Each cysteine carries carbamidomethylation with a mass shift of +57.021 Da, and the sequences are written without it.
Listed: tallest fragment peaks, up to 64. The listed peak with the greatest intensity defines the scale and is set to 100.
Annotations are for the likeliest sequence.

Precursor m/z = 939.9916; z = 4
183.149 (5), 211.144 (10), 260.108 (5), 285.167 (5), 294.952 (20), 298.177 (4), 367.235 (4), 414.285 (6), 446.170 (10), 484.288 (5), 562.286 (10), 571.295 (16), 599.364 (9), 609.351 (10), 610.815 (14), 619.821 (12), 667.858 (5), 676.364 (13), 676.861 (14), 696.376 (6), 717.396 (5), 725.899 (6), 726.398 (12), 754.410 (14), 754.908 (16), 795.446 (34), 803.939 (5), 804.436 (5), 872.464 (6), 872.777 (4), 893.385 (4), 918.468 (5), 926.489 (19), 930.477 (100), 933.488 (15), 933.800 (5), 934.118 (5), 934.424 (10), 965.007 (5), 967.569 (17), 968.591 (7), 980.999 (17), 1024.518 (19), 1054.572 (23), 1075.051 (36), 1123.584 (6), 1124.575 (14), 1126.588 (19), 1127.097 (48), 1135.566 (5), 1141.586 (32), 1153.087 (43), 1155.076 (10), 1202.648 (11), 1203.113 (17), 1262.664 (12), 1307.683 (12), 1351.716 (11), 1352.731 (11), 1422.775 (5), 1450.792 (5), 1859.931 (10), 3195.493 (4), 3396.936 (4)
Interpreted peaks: 285.167 -> b2, 298.177 -> int SPL, 367.235 -> int PLVG, 562.286 -> b10-H2O++, 571.295 -> b10++, 609.351 -> b5, 610.815 -> b11-H2O++, 619.821 -> b11++, 667.858 -> y12++, 676.364 -> b12++, 676.861 -> b12++ M+1, 696.376 -> b6, 725.899 -> b13++, 754.410 -> b14++, 754.908 -> b14++ M+1, 795.446 -> b7, 803.939 -> b15++, 804.436 -> b15++ M+1, 872.777 -> y26+++, 926.489 -> b8, 1123.584 -> b10-H2O, 1141.586 -> b10, 1203.113 -> b24-H2O++, 1351.716 -> b12, 1352.731 -> b12 M+1, 1450.792 -> b13
Best match: RQPNISVMQSPLVGVTSTPGTGQSM(+15.99)FSPASIGQPRK, probability 0.90
Modifications: oxidation on M25; Elemental formula: C160H266N48O52S2; Calculated mass: 3755.9087 Da; Precursor error: +7.6 ppm; Protein: Nucleoporin NUP35 (NUP35, Q8NFH5); Protein's organism: Homo sapiens; Residues whose order the peaks leave open: R1-Q2, P3-I5, Q9-S10, T16-S24, M25-K36

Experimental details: The sample under study is from Homo sapiens. The protein sample was treated with trypsin for digestion. The peptide ions were fragmented by HCD.